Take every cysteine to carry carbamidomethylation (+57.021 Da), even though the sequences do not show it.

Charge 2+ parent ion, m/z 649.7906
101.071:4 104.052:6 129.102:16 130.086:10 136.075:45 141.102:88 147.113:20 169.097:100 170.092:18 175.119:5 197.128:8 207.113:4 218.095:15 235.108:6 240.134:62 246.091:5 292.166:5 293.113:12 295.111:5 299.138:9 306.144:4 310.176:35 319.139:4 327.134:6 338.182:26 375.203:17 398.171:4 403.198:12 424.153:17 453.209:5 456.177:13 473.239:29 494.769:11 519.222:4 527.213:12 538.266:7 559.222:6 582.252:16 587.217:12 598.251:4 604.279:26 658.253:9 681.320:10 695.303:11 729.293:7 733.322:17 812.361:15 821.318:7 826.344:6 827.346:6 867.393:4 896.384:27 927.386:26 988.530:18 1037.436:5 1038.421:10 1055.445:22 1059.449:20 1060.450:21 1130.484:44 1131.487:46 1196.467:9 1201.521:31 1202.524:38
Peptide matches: {"PAAYYEMYYK": 0.99}
Modified residues: none
Elemental formula: C63H83N11O17S
Precursor mass error: -1.7 ppm
Backbone bonds with an ion: 9 of 9
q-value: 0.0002
Cleavage: one end was not made by the enzyme
Order not fixed by the main ion series: none
Assigned peaks: y1+ at 147.113, y2+ at 310.176, y3+ at 473.239, y4+ at 604.279, y5+ at 733.322, y6+ at 896.384, y7+ at 1059.449, y8+ at 1130.484, y9+ at 1201.521, b2+ at 169.097, b3+ at 240.134, b4+ at 403.198, b6+ at 695.303, b7+ at 826.344, y1-H2O+ at 129.102, y1-NH3+ at 130.086, y2-H2O+ at 292.166, a2+ at 141.102, a4+ at 375.203, int(AY-CO) at 207.113, int(AY) at 235.108, int(YE) at 293.113, int(MY) at 295.111, int(YY-CO) at 299.138, int(AAY) at 306.144, int(YY) at 327.134, int(AYY) at 398.171, int(YEM) at 424.153, int(YYE) at 456.177, int(AYYE) at 527.213, int(YYEM) at 587.217, imm. M at 104.052, imm. Y at 136.075, b7+ iso1 at 827.346, y7+ iso1 at 1060.450, y8+ iso1 at 1131.487, y9+ iso1 at 1202.524

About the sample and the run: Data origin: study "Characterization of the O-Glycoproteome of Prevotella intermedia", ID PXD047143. The sample comes from Prevotella intermedia ATCC 25611 = DSM 20706. Sample conditions: strain: ATCC 25611. Cleaved with trypsin. Instrument of acquisition: Orbitrap Fusion Lumos.